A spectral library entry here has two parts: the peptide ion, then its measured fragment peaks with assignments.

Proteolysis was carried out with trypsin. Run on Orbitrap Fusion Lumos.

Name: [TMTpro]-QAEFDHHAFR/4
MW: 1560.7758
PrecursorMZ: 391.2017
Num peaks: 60
110.071 17 Imm-H
120.081 12 Imm-F
149.023 100
167.034 18
201.087 2
209.103 1
226.822 13
231.113 1
232.140 12
251.046 22
253.093 2
265.645 4 y(4)^2
266.634 2
305.214 14 whole tag
322.241 9
323.224 16
334.175 8 y(5)^2
369.199 17
369.921 22
377.242 9
393.224 10 y(3)
433.273 11 b(1)
436.777 9
450.775 5
465.222 3 y(7)^2
473.809 6
476.821 3
487.283 4 b(2)-17
501.299 5
505.795 5
506.306 12
508.308 5
515.297 8
530.282 15 y(4)
532.260 7
578.328 8
628.818 2
643.292 2
661.308 4
667.339 4 y(5)
688.357 1
693.379 1
717.430 1
740.409 1
745.342 1
782.368 3 y(6)
785.478 2
787.470 1
793.491 1
849.443 3
850.462 6
852.461 4
857.466 2
858.482 3
866.399 1
868.448 1
878.461 2
880.453 2
929.441 1 y(7)
1155.870 1
Estimated probability: 99%

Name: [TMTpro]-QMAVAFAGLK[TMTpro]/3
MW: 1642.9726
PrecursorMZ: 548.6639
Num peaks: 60
120.081 65 Imm-F
205.097 2
219.112 11 AF internal
226.819 19
230.170 10
233.179 7
235.107 4
276.134 5 FAG internal
282.660 3
282.706 2 y(2)^2
288.202 2
305.214 16 whole tag
318.179 37 VAF internal
320.123 4
323.226 4
362.235 5
367.713 29
388.287 18
403.231 13
405.278 3 a(1)
418.298 4
433.272 29 b(1)
450.316 3
451.320 100 y(1)
452.286 2
461.302 3
520.324 7
558.356 6
564.313 36 b(2)
564.402 19 y(2)
607.353 5 a(3)
621.425 63 y(3)
634.348 6
635.350 90 b(3)
661.401 4
672.444 5
692.462 23 y(4)
706.424 4 a(4)
733.419 5
734.418 55 b(4)
742.472 2
743.484 3
775.424 10
776.429 20
802.498 1
803.488 1
804.449 4
805.456 72 b(5)
839.526 6 y(5)
869.513 1
910.570 2 y(6)
933.514 1
934.546 2
935.545 3
936.524 2
938.545 2
940.553 2
952.525 3 b(6)
1023.560 2 b(7)
1080.579 2 b(8)
Estimated probability: 99%

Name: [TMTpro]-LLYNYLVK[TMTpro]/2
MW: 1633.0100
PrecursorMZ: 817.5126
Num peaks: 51
221.631 4
226.822 93
226.836 5
230.170 25
233.182 10
258.264 4
305.214 30 whole tag
323.226 16
360.189 7
376.252 7
388.288 13
390.304 25 a(1)
391.198 5 LYN internal
403.279 6
404.282 8
418.299 80 b(1)
451.321 81 y(1)
452.284 18
531.384 47 b(2)
550.388 35 y(2)
556.861 5
558.840 5
567.310 100
584.336 6
618.382 8
619.382 12
652.397 20
663.472 15 y(3)
674.771 9
680.394 91
694.446 18 b(3)
718.456 6
732.461 17
776.486 21
789.457 46
808.490 38 b(4)
809.004 6 parent-17^2
826.536 16 y(4)
831.421 6
940.582 13 y(5)
971.552 32 b(5)
1026.607 6
1084.635 33 b(6)
1103.640 16 y(6)
1183.709 25 b(7)
1216.726 18 y(7)
1217.748 9
1472.866 33
1476.871 8
1477.857 9
1478.887 25
Estimated probability: 99%

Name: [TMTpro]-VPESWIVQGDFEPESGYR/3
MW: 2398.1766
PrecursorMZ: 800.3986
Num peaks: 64
159.091 64 Imm-W
175.118 10 y(1)
199.107 8 PE-28 internal
226.809 10
226.824 85
227.102 21 PE internal
228.133 5 VQ internal
256.107 4
277.118 4 FE internal
301.113 8 QGD internal
305.214 5 whole tag
314.133 6 PES internal
315.693 4
321.155 4 y(2)-17
340.184 8
359.208 4
362.132 5
376.288 15 a(1)
395.202 7 y(3)
403.159 6 ESW internal
404.282 100 b(1)
438.248 9
443.242 14
452.246 7
477.264 7
482.234 22 y(4)
500.211 4 PESW internal
508.790 8
585.296 4
630.377 36 b(3)
633.769 8 y(11)-18^2
647.366 9
689.417 6 a(4)
691.302 8 y(6)-17
699.397 40 b(4)-18
708.328 82 y(6)
717.408 91 b(4)
746.436 9
747.439 11
774.426 4
786.429 5
837.369 14 y(7)
875.483 35
878.492 6
885.476 13 b(5)-18
887.513 7
903.486 83 b(5)
984.440 40 y(8)
988.565 8
989.568 8
1016.570 17 b(6)
1099.463 12 y(9)
1115.633 5 b(7)
1116.640 6 b(7) M+1
1156.483 62 y(10)
1160.606 10
1161.612 28
1267.523 14 y(11)-17
1268.523 15 y(11)-17 M+1
1284.539 27 y(11)
1348.578 5
1383.615 20 y(12)
1384.605 20
2177.064 6
Estimated probability: 99%